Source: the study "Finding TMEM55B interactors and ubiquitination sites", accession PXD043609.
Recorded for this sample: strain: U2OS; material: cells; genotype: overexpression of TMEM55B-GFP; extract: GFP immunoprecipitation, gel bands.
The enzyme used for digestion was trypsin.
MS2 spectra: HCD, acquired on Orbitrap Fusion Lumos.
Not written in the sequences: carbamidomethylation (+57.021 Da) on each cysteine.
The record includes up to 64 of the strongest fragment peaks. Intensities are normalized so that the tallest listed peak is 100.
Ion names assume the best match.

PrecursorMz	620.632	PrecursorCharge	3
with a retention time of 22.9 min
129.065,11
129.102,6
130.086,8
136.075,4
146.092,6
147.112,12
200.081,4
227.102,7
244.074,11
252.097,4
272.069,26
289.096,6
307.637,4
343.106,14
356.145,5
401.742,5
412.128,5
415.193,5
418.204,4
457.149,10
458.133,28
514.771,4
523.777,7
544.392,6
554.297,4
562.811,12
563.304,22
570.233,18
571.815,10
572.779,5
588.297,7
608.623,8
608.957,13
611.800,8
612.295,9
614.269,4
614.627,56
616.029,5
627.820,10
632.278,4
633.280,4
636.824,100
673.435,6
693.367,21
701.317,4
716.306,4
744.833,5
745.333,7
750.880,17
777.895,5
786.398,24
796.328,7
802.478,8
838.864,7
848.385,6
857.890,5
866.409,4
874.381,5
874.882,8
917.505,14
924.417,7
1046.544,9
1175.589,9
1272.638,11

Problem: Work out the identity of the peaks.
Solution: 129.102 y1-H2O+, 130.086 y1-NH3+, 147.112 y1+, 227.102 int. PE, 272.069 b2-NH3+, 289.096 b2+, 343.106 b3-NH3+, 356.145 int. PEE, 401.742 y6++, 457.149 b4-H2O+, 458.133 b4-NH3+, 514.771 y8-H2O++, 523.777 y8++, 544.392 y4+, 570.233 b5-H2O+, 588.297 y9++, 614.627 parent-H2O+++, 627.820 y10-H2O++, 636.824 y10++, 673.435 y5+, 693.367 y11++, 750.880 y12++, 786.398 y13++, 796.328 b7-H2O+, 802.478 y6+, 848.385 b14-H2O++, 866.409 y14++, 917.505 y7+, 1046.544 y8+, 1175.589 y9+, 1272.638 y10+

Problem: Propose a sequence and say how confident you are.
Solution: QCADLPEEDEELRKK
Estimated probability: 99%

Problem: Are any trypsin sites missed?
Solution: 2, after R13 and K14.